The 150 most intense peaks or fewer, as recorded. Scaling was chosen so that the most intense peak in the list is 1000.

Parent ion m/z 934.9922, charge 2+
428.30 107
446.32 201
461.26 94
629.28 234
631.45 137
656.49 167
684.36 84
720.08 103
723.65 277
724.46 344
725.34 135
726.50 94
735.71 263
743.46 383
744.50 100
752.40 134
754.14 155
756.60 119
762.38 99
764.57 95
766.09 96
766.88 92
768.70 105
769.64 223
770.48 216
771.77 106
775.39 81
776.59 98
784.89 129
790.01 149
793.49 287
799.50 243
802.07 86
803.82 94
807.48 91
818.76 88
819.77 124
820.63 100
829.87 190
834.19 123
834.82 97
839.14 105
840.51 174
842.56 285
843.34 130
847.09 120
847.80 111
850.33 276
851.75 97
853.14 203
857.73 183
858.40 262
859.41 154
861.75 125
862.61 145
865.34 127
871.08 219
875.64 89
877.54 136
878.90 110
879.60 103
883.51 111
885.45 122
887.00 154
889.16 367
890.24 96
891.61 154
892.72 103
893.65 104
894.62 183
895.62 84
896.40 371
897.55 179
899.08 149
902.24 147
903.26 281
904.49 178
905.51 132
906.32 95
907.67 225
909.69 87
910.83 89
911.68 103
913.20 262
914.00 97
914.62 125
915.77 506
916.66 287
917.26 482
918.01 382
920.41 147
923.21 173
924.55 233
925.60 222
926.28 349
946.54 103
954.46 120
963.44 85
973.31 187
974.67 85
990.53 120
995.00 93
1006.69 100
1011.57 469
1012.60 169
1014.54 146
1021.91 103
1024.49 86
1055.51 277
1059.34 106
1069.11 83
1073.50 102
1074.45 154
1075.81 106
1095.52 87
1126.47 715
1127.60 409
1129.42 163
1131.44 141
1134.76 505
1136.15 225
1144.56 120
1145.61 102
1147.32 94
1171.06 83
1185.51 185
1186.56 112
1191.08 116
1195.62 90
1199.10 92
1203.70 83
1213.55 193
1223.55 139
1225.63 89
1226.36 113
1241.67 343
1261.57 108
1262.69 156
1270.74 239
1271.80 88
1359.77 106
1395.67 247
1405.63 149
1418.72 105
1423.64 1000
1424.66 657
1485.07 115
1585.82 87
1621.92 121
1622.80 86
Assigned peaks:
1423.64 → b13+
1126.47 → b10+
1424.66 → b13+ M+1
1011.57 → b9+
1127.60 → b10+ M+1
743.46 → y7+
896.40 → b8+
926.28 → prec-H2O++
858.40 → y8+
446.32 → y4+
1213.55 → b11+
1185.51 → y11+
897.55 → b8+ M+1
1012.60 → b9+ M+1
859.41 → y8+ M+1
1405.63 → b13-H2O+
1186.56 → y11+ M+1
744.50 → y7+ M+1
1585.82 → y14+
684.36 → b6+
Interpretation: GILPFRPDDDSPLPTTK
ID confidence: confident, 99%
Competing matches: nothing close
PTMs: none
Chemical formula: C84H133N21O27
Monoisotopic mass: 1867.9680 Da
Precursor error: +1.0 ppm
Intensity explained: 24%
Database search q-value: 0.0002
Taxon: Ceratopteris richardii
Measured neutral mass: 1867.970 Da
Residues whose order the peaks leave open: G1-L3, P4-R6, P7-D8, P12-L13, P14-K17

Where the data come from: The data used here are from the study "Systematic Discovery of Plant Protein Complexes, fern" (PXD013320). The sample is from Ceratopteris richardii. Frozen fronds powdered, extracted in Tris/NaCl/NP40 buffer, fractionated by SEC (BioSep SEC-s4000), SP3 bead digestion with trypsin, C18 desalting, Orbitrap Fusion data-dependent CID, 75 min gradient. Proteolysis: trypsin. MS used: Orbitrap Fusion. Low-resolution MS/MS; allow 0.5 m/z on fragment masses.